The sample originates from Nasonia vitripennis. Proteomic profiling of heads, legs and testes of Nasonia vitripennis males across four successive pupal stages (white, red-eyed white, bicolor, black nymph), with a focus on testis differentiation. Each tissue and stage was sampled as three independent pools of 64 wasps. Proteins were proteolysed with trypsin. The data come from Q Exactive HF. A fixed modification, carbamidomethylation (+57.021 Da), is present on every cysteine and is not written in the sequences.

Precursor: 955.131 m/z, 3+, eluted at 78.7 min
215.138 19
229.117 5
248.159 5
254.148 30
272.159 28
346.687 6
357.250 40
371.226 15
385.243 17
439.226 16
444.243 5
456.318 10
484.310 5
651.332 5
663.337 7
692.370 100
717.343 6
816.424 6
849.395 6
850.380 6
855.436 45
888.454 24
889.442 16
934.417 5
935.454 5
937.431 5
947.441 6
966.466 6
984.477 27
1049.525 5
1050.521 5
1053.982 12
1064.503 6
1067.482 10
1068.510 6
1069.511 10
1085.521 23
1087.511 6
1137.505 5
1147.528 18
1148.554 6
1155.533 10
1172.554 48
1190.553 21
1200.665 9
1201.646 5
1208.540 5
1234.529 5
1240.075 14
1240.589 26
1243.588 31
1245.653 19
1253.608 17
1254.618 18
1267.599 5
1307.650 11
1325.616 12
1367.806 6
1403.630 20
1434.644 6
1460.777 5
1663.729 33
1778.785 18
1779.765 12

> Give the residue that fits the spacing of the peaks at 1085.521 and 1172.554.
The match is serine (S): gap 87.033, residue mass 87.032.

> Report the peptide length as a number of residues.
Length: 25 residues.

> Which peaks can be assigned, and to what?
- y3 +YTR, 439.226
- y6 +PGV, 692.370
- y6²⁺, 346.687
- y7 +Y, 855.436
- y8 +E, 984.477
- y9 +T, 1085.521
- y10 +S, 1172.554
- y11 +A, 1243.588
- y12 +C, 1403.630
- y14 +PY, 1663.729
- y15 +D, 1778.785
- y18²⁺ +SIK, 1053.982
- y20²⁺ +SW, 1190.553
- y21²⁺ +V, 1240.075
- b2 +LT, 215.138
- b3 +G, 272.159
- b4 +I, 385.243
- b5 +V, 484.310
- b11, 1200.665
- b13 +PY, 1460.777
- y8-H2O, 966.466
- y9-NH3, 1068.510
- y10-NH3, 1155.533
- b3-H2O, 254.148
- a4, 357.250
- a5, 456.318
- int(TGIV), 371.226
- int(SIKD), 444.243

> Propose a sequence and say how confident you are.
LTGIVSWSIKDPYCASTEYPGVYTR
Conf.: 0.90

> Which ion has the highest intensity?
At m/z 692.370: y6, corresponding to the last 6 residues (PGVYTR), charge 1+.

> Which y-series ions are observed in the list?
y3, y6, y7, y8, y9, y10, y11, y12, y14, y15, y18, y20 and y21.